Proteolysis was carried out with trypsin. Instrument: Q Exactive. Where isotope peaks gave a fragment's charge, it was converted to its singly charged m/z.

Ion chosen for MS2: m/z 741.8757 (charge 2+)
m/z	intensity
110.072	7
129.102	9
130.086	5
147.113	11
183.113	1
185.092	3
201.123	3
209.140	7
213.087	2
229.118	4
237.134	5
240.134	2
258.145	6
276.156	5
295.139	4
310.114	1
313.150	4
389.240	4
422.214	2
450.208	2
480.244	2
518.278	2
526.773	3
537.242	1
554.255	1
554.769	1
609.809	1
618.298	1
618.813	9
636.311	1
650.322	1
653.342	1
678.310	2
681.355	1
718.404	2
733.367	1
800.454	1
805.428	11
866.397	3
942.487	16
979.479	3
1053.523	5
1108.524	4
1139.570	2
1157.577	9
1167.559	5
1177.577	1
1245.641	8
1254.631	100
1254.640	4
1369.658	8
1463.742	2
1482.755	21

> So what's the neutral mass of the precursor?
1481.737 Da, calculated as (m/z − 1.00728) × 2.

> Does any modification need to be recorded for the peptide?
No, none to report.

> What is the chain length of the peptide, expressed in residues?
The peptide is 13 residues long.

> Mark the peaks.
y(1): 147.113
y(2): 276.156
y(3): 389.240
y(4): 518.278
y(6): 718.404
y(7): 805.428
y(8): 942.487
y(10): 1157.577
y(11): 1254.631
y(12): 1369.658
b(2): 229.118
y(1)-18: 129.102
y(1)-17: 130.086
y(2)-18: 258.145
y(9)-17: 1053.523
y(9)-18(2+): 526.773
y(10)-18: 1139.570
y(11)-18(2+): 618.813
a(2): 201.123
parent-17(2+): 733.367
internal PS: 185.092
internal DP: 213.087
internal PSQ-18: 295.139
internal PSQ: 313.150
internal PSQH: 450.208
internal PSQHS: 537.242
internal PSQHSV: 636.311
immonium H: 110.072

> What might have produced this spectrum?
{"IDPSQHSVTELEK": 0.99}

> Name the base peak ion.
The peak at m/z 1254.631 is assigned to y(11), which represents the last 11 residues (PSQHSVTELEK), charge 1+.